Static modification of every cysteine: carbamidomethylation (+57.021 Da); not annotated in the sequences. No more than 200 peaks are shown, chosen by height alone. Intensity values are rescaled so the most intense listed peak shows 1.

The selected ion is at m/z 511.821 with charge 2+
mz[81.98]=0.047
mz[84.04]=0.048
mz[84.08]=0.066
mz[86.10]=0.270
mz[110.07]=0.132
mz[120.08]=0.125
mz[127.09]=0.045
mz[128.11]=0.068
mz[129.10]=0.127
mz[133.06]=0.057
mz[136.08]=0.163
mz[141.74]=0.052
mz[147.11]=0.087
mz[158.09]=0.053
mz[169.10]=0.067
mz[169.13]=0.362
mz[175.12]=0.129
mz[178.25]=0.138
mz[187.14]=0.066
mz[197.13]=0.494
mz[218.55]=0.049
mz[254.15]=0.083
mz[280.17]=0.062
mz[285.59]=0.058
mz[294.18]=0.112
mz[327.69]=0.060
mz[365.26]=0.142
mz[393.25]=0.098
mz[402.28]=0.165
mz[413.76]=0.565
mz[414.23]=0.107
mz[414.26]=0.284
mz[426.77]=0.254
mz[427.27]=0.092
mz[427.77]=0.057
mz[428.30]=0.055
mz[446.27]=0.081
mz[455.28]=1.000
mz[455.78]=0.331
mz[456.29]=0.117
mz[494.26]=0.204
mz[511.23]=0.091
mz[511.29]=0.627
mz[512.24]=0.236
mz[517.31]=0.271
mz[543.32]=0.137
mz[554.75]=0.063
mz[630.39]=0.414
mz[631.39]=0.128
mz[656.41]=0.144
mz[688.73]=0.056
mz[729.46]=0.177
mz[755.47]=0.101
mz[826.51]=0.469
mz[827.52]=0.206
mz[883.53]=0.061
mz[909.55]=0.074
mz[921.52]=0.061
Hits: not identified
Measured neutral mass: 1021.627 Da

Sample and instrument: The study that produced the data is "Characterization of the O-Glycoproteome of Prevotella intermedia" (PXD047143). Organism(s): Prevotella intermedia ATCC 25611 = DSM 20706. Sample details: strain: ATCC 25611. The protease here was trypsin. Instrument | Orbitrap Fusion Lumos.